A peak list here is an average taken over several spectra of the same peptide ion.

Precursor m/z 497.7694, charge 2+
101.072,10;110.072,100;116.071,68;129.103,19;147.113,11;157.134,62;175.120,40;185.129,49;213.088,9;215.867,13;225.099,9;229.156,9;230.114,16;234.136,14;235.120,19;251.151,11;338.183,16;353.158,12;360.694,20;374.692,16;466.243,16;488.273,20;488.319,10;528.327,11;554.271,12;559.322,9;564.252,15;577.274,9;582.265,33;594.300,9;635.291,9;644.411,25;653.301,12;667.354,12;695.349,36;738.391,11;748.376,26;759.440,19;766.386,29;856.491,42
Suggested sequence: LATQQSHIP
Chance of being right: 90%
Not ruled out: none found
Mods: none | Monoisotopic mass: 993.5243 Da | Order taken from the database: L1-A2, T3-H7
Peak labels: y1 = 116.071 | y2 = 229.156 | b2 = 185.129 | b7 = 766.386 | b7-H2O = 748.376 | b7-H2O++ = 374.692 | a2 = 157.134 | a7 = 738.391 | internal SH = 225.099 | internal TQ = 230.114 | internal HI = 251.151 | internal SHI = 338.183 | internal QSH = 353.158 | internal QSHI = 466.243 | imm(Q) = 101.072 | imm(H) = 110.072

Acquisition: The origin of the sample is Escherichia coli. Fragmented by HCD.